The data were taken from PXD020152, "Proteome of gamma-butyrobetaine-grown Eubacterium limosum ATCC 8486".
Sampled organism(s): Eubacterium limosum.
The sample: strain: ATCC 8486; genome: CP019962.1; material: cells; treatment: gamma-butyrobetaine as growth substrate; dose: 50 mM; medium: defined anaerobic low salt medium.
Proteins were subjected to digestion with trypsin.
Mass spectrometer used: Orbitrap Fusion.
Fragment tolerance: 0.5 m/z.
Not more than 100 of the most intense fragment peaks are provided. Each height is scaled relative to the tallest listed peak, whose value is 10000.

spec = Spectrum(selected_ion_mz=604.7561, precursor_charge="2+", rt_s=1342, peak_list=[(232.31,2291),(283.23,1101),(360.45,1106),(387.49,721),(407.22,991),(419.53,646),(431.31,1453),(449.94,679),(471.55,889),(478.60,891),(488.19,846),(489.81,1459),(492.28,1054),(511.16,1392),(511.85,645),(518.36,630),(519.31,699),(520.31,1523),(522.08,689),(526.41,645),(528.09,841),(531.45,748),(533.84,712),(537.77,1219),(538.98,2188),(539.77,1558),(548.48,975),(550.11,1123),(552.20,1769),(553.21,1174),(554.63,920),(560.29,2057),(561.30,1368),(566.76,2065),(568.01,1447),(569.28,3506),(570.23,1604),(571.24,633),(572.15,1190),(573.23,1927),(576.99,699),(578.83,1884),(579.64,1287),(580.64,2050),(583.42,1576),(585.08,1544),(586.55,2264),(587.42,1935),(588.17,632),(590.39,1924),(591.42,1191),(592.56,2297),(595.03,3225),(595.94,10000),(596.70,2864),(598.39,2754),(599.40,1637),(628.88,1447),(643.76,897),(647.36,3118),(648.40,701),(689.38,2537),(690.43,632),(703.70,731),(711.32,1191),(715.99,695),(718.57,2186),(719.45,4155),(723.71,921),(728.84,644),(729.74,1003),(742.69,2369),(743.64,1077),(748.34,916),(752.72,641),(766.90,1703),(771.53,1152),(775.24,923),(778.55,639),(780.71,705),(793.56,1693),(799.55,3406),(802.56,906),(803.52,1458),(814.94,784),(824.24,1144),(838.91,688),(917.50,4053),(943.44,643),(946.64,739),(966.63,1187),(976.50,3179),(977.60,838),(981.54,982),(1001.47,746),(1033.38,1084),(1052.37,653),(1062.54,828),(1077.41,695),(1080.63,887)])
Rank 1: MC(+57.02)DLEEAQGR
Conf.: 0.99
Precursor error: +1.2 ppm | Bonds covered: 7 of 9 | Observed mass: 1207.498 Da | Order not fixed by the main ion series: A7-Q8, G9-R10
Assignments:
- y2, 232.31
- b3, 407.22
- y4, 431.31
- a4, 492.28
- b4, 520.31
- y5, 560.29
- p-H2O 2+, 595.94
- y6, 689.38
- y6 isotope, 690.43
- y7, 802.56
- y8, 917.50
- y9, 1077.41